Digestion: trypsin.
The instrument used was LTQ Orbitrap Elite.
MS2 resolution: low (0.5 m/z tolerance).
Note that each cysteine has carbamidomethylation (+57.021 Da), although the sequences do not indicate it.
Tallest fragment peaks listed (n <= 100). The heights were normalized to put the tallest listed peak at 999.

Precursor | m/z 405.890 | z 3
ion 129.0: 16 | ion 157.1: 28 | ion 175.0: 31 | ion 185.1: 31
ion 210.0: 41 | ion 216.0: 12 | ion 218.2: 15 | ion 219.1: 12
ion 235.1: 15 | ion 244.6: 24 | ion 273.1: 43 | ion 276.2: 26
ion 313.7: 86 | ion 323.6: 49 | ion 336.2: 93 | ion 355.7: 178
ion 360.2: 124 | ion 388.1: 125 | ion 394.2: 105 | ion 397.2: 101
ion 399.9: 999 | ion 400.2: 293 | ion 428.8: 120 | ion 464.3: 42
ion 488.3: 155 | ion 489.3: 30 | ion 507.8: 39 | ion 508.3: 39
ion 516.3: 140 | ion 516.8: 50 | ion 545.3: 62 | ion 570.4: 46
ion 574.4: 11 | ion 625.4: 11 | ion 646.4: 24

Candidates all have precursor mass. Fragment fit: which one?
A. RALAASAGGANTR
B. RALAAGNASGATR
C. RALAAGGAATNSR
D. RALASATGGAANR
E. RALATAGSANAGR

Choice D, RALASATGGAANR.

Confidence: 99%
Peak identities: 399.9 [prec-H2O 3+] | 355.7 [b(8)-H2O 2+] | 488.3 [y(5)] | 360.2 [y(3)] | 428.8 [b(10) 2+] | 336.2 [b(7) 2+] | 545.3 [y(6)] | 323.6 [y(7) 2+] | 570.4 [b(6)] | 273.1 [y(6) 2+] | 464.3 [b(11) 2+] | 175.0 [y(1)] | 489.3 [y(5) isotope] | 157.1 [y(1)-H2O] | 646.4 [y(7)] | 244.6 [y(5) 2+]